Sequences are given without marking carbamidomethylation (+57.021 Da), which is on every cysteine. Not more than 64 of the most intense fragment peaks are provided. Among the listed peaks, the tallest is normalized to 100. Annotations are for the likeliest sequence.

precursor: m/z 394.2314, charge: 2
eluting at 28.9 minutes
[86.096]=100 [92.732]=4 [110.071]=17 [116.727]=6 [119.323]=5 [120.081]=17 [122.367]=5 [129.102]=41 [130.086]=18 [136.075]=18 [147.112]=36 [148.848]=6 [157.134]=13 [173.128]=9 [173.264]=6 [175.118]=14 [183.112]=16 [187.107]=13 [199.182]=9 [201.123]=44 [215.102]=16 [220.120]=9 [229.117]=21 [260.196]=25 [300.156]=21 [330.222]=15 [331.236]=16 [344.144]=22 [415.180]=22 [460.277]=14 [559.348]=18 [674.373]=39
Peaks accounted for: 147.112: y1 +K, 260.196: y2 +L, 331.236: y3 +A, 460.277: y4 +E, 559.348: y5 +V, 674.373: y6 +D, 229.117: b2 +LD, 129.102: y1-H2O, 130.086: y1-NH3, 201.123: a2, 187.107: int. DV-CO, 215.102: int. DV, 300.156: int. VEA, 344.144: int. DVE, 415.180: int. DVEA, 86.096: imm(L/I)
Call: LDVEALK
Match probability: 0.99
Molecular formula: C35H62N8O12
Monoisotopic mass: 786.4487 Da
Mass error: -0.6 ppm
Explained intensity: 73%
Protein: Cell division control protein 10 (CDC10, P25342)
Precursor neutral mass: 786.448 Da
Order not fixed by the main ion series: none

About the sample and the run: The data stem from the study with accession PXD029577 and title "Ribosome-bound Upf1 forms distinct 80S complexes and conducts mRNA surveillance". The sample was obtained from Saccharomyces cerevisiae. Recorded for this sample: method: Orbitrap Fusion Lumos, C-terminal FLAG tag dataset. enzyme=trypsin.